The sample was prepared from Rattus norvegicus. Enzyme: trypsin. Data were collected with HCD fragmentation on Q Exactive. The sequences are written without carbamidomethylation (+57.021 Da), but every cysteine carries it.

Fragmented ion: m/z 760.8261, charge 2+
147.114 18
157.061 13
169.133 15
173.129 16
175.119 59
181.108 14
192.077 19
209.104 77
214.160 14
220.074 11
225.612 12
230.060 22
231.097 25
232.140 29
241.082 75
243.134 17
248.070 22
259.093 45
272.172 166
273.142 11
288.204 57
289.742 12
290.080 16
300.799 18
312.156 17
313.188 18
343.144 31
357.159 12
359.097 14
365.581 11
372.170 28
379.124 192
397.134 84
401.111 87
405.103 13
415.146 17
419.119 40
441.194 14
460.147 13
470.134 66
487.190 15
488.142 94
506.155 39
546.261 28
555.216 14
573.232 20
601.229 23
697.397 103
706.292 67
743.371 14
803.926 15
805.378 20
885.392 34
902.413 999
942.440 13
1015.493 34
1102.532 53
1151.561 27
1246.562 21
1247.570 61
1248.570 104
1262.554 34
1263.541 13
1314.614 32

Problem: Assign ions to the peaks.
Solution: 175.119 = y1 +R, 232.140 = y2 +G, 546.261 = y5 +GQE, 706.292 = y6 +C, 902.413 = y8 +PV, 1015.493 = y9 +I, 1102.532 = y10 +S, 1262.554 = y11 +C, 259.093 = b2 +EE, 419.119 = b3 +C, 506.155 = b4 +S, 885.392 = y8-NH3, 241.082 = b2-H2O, 401.111 = b3-H2O, 488.142 = b4-H2O, 601.229 = b5-H2O, 231.097 = a2, 220.074 = int. CS-CO, 230.060 = int. CS-H2O, 248.070 = int. CS, 290.080 = int. EC, 357.159 = int. PVC

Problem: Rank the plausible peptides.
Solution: {"EECSIPVCGQEGR": "99%"}

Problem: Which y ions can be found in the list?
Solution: y1, y2, y5, y6, y8, y9, y10 and y11.

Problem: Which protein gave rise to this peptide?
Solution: Prothrombin (F2, P18292), residues 180 to 192.

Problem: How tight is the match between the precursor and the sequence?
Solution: Error in ppm: -1.2 (calculated m/z 760.8270).